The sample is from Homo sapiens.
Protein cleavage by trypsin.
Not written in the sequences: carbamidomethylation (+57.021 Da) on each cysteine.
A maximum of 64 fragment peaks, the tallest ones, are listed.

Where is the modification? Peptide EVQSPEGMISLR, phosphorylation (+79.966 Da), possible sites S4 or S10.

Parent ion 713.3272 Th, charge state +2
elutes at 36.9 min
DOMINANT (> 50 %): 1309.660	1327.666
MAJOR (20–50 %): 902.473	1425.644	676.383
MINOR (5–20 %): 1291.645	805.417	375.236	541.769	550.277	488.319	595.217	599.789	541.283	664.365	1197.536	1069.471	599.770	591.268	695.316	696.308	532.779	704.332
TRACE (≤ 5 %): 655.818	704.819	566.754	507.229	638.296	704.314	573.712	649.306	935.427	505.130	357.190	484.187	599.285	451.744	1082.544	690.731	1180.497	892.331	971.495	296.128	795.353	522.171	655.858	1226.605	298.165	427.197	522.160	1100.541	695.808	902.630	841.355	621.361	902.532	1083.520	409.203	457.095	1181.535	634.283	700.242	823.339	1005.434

The location is S4: EVQS[Phospho]PEGMISLR. The modification must be on S4, not on S10, to fit y6 at 676.383, y7 at 805.417 and y8 at 902.473.

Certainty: 99%
Peak identities: 375.236: y3 | 451.744: y8^2 | 488.319: y4 | 522.160: internal QS[Phospho]PE | 550.277: y10-H3PO4^2 | 676.383: y6 | 704.314: prec-H2O^2 | 704.819: prec-NH3^2 | 805.417: y7 | 902.473: y8 | 971.495: y9-H3PO4 | 1069.471: y9 | 1180.497: y10-NH3 | 1197.536: y10 | 1425.644: prec